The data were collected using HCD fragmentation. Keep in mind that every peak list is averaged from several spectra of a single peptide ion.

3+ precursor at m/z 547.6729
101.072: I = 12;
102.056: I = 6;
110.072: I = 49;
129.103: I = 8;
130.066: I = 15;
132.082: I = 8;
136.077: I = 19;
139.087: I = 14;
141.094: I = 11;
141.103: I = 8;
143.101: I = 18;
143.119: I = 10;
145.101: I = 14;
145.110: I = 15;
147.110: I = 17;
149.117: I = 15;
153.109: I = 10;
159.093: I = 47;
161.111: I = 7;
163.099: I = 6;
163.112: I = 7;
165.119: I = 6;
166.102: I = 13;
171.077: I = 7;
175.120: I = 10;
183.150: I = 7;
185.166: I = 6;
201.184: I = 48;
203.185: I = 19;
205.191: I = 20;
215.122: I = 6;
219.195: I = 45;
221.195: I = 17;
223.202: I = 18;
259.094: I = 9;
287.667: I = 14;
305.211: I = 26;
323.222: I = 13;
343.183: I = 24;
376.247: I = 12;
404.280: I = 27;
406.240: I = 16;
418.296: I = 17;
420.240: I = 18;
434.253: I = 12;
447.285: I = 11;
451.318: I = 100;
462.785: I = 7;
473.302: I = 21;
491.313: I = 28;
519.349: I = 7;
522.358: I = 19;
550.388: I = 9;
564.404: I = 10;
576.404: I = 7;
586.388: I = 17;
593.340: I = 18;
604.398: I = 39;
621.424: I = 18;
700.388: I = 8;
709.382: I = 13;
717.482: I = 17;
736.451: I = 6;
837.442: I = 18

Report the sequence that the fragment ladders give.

Given a precursor m/z of 547.6729 and a charge of 3+, the neutral mass equals 1639.997 Da.

In the y series, reading runs from the C-terminus and begins at water plus a proton (19.018):
y1 451.318: +432.300 = K(+304.21)
y2 564.404: +113.086 = L/I
y3 621.424: +57.020 = G
y4 736.451: +115.027 = D
Going from the last y ion to the whole peptide (MH+): 904.55 = a stretch that the mass alone does not identify

b series | from N-terminus | start H+ (1.007):
b1 404.280: +403.273 = V with the terminal +304.21
b2 491.313: +87.033 = S
b3 604.398: +113.085 = L/I
b4 717.482: +113.084 = L/I

Joining the ladders at b 717.482 and y 736.451: 188.08 = perhaps G + M, or S + T (order unknown)

Putting the steps together: [iTRAQ8plex]-VSLL[188.08]DGLK[iTRAQ8plex]. This is not a full sequence. L = Leu or Ile.

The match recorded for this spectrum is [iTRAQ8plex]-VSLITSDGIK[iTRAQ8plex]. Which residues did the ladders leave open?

Gap 188.08 -> TS (188.080)
Calculated mass 1639.997 Da; observed 1639.997 Da.

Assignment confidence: 99%
Fragment matches:
mz,ion
305.211,cleaved tag
404.280,b1
451.318,y1
473.302,b2-H2O
491.313,b2
564.404,y2
576.404,a3
586.388,b3-H2O
604.398,b3
621.424,y3
717.482,b4
736.451,y4